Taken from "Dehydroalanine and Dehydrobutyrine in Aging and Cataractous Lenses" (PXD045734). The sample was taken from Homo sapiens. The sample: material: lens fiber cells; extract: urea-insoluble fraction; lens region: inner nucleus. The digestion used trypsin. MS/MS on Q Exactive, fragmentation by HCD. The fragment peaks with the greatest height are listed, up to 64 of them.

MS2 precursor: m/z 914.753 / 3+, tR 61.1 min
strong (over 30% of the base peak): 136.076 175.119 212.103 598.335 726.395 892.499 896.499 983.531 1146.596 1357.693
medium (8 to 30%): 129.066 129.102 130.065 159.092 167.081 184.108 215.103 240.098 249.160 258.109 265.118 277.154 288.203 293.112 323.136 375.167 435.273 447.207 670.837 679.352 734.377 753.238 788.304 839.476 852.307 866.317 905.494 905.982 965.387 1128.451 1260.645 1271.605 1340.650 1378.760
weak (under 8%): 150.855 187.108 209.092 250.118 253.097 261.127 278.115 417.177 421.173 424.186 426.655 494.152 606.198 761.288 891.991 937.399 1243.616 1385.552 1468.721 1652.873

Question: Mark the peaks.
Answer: [(175.119, "y1"), (288.203, "y2"), (435.273, "y3"), (598.335, "y4"), (726.395, "y5"), (839.476, "y6"), (896.499, "y7"), (983.531, "y8"), (1146.596, "y9"), (1260.645, "y10"), (1357.693, "y11"), (679.352, "y11++"), (215.103, "b2"), (852.307, "b7"), (965.387, "b8"), (1128.451, "b9"), (1385.552, "b11"), (1243.616, "y10-NH3"), (670.837, "y11-NH3++"), (1468.721, "y12-NH3"), (734.377, "y12-H2O++"), (788.304, "b7-CH4SO"), (187.108, "a2"), (184.108, "internal PN-CO"), (212.103, "internal PN"), (240.098, "internal EQ-H2O"), (249.160, "internal LY-CO"), (250.118, "internal NY-CO"), (258.109, "internal EQ"), (261.127, "internal M(ox)L"), (265.118, "internal YE-CO"), (277.154, "internal LY"), (278.115, "internal NY"), (293.112, "internal YE"), (375.167, "internal PNY"), (421.173, "internal YEQ"), (447.207, "internal WM(ox)L"), (494.152, "internal C(cam)WM(ox)"), (136.076, "immonium Y"), (159.092, "immonium W")]

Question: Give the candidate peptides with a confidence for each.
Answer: VDSGC(cam)WM(ox)LYEQPNYSGLQYFLR, probability 99%

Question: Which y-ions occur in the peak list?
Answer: y1, y2, y3, y4, y5, y6, y7, y8, y9, y10 and y11.

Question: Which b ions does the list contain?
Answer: b2, b7, b8, b9 and b11.

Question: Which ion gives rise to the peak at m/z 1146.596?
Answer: m/z 1146.596, ion y9, the last 9 residues (YSGLQYFLR), charge 1+.